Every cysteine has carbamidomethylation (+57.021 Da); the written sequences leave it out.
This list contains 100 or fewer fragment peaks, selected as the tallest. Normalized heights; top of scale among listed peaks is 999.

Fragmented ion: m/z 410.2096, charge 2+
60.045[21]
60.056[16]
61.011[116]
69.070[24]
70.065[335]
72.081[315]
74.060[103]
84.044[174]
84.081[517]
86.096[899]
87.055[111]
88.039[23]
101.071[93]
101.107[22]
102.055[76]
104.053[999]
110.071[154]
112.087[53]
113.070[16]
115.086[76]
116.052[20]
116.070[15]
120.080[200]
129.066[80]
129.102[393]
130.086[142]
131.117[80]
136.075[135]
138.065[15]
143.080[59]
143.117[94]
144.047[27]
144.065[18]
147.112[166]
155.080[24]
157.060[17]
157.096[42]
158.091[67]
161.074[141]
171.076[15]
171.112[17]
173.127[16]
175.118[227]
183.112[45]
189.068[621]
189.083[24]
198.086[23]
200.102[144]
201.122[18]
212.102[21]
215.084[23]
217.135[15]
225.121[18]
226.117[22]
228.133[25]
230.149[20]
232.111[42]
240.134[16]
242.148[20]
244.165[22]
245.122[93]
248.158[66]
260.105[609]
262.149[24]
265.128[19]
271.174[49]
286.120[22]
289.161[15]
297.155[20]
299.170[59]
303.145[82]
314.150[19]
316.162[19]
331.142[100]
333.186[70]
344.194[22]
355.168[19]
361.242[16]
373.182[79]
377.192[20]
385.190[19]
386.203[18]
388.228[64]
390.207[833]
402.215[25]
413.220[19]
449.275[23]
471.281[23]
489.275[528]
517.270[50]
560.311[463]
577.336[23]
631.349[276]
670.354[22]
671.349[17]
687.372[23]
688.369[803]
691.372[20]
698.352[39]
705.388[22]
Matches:
* MGAAVGASR (99%)
Mods: none; Molecular formula: C32H58N12O11S; Precursor error: -2.7 ppm; Explained intensity: 63%; Backbone bonds with an ion: 8 of 8; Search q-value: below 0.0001; Measured neutral mass: 818.405 Da
Fragment ions: 175.118 y1 | 262.149 y2 | 333.186 y3 | 390.207 y4 | 489.275 y5 | 560.311 y6 | 631.349 y7 | 688.369 y8 | 189.068 b2 | 260.105 b3 | 331.142 b4 | 158.091 y1-NH3 | 245.122 y2-NH3 | 316.162 y3-NH3 | 373.182 y4-NH3 | 670.354 y8-H2O | 671.349 y8-NH3 | 161.074 a2 | 232.111 a3 | 303.145 a4 | 101.071 int. GA-CO | 115.086 int. AA-CO | 129.066 int. GA | 129.102 int. VG-CO | 143.080 int. AA | 143.117 int. AV-CO | 157.096 int. VG | 171.112 int. AV | 200.102 int. GAA | 228.133 int. AVG | 242.148 int. AAV | 299.170 int. GAAV | 60.045 imm S | 72.081 imm V | 104.053 imm M | 112.087 imm R-NH3

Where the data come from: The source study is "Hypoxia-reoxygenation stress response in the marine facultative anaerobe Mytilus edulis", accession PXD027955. The sample material stems from Mytilus edulis. Sample details: material: digestive gland mitochondria; extract: phosphoprotein enrichment; treatment: hypoxia-reoxygenation (10 min anoxia, 15 min reoxygenation). Peptides were produced with trypsin as the protease. Data acquired on Q Exactive.